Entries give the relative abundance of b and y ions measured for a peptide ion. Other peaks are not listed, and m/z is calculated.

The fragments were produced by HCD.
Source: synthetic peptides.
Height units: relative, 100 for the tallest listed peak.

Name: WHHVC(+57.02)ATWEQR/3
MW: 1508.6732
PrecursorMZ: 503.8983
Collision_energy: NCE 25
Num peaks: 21
175.119 23 y1
303.178 28 y2
309.653 18 y4++
324.146 20 b2
360.177 32 y5++
360.655 41 b5++
396.174 45 b6++
432.220 64 y3
446.698 53 b7++
461.204 23 b3
475.711 20 y7++
539.737 7 b8++
560.273 9 b4
593.775 20 y9++
618.299 100 y4
662.304 56 y10++
719.347 70 y5
790.384 29 y6
791.341 21 b6
892.388 20 b7
950.415 9 y7

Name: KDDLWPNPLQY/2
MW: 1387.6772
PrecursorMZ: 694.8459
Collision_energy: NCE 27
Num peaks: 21
182.081 13 y1
244.129 5 b2
310.140 46 y2
359.156 4 b3
378.190 1 b6++
423.224 2 y3
435.211 21 b7++
472.240 24 b4
483.738 21 b8++
520.277 36 y4
540.280 9 b9++
604.309 16 b10++
634.320 4 y5
658.320 84 b5
731.372 56 y6
755.372 5 b6
869.415 100 b7
917.452 18 y7
966.468 3 b8
1079.552 77 b9
1207.611 10 b10

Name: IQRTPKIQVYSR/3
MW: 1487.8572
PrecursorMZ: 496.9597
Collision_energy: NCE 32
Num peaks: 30
175.119 16 y1
199.629 1 b3++
213.111 2 y3++
242.150 13 b2
250.153 3 b4++
262.151 8 y2
298.679 3 b5++
326.674 2 y5++
362.727 22 b6++
383.216 3 y6++
398.251 8 b3
419.269 31 b7++
425.214 44 y3
447.264 1 y7++
483.298 21 b8++
495.790 4 y8++
499.299 17 b4
524.283 75 y4
532.832 4 b9++
546.314 2 y9++
596.352 2 b5
624.365 12 y10++
652.341 100 y5
688.394 35 y11++
724.446 59 b6
765.425 31 y6
837.531 7 b7
893.520 4 y7
990.573 2 y8
1091.621 1 y9

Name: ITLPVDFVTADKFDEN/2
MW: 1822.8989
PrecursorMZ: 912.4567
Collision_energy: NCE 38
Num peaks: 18
133.061 29 y1
215.139 100 b2
262.103 8 y2
328.223 3 b3
377.130 5 y3
524.199 8 y4
639.371 1 b6
652.294 45 y5
748.849 2 y13++
767.321 32 y6
838.358 23 y7
846.430 3 b15++
939.405 42 y8
1038.474 14 y9
1185.542 10 y10
1300.569 15 y11
1399.638 6 y12
1496.690 11 y13

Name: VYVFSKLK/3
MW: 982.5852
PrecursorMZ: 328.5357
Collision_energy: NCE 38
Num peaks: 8
147.113 64 y1
260.197 100 y2
263.139 26 b2
311.700 3 y5++
388.292 34 y3
475.324 60 y4
622.392 48 y5
721.461 6 y6